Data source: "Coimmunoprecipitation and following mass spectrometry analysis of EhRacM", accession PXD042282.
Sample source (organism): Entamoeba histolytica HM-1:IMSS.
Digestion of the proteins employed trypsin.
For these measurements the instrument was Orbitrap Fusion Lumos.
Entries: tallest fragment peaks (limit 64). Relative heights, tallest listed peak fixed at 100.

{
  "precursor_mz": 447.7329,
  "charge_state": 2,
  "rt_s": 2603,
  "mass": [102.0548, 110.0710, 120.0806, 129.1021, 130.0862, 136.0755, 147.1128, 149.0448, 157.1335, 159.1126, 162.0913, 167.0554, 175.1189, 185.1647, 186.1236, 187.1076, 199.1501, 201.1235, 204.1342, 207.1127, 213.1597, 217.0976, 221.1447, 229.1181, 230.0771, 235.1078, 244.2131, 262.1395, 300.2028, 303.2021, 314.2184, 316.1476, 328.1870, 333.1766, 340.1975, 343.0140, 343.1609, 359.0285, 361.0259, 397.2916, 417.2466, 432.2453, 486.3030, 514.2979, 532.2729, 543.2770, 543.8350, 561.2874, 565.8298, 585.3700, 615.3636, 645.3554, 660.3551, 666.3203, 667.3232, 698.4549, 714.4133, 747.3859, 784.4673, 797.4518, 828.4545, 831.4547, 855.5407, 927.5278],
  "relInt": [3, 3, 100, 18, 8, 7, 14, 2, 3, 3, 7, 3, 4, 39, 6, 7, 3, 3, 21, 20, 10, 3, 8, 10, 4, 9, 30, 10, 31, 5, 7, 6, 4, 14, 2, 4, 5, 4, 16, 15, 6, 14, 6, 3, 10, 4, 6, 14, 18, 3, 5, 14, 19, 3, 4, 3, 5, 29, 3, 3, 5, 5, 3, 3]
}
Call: FSVEVADK
Posterior probability: 99%
Modified residues: none
Formula: C40H63N9O14
Protein: Threonine dehydratase, putative (EHI_049910, C4LUI9)
Location: 402-409
Species: Entamoeba histolytica
Labelled peaks: imm E (102.0548), imm F (120.0806), y1-H2O (129.1021), y1-NH3 (130.0862), y1 (147.1128), SV-CO internal (159.1126), SV internal (187.1076), VE-CO internal (201.1235), a2 (207.1127), b2-H2O (217.0976), VE internal (229.1181), b2 (235.1078), y2 (262.1395), y3-NH3 (316.1476), VEV internal (328.1870), y3 (333.1766), y4 (432.2453), y5-H2O (543.2770), y5 (561.2874), y6 (660.3551), y7 (747.3859)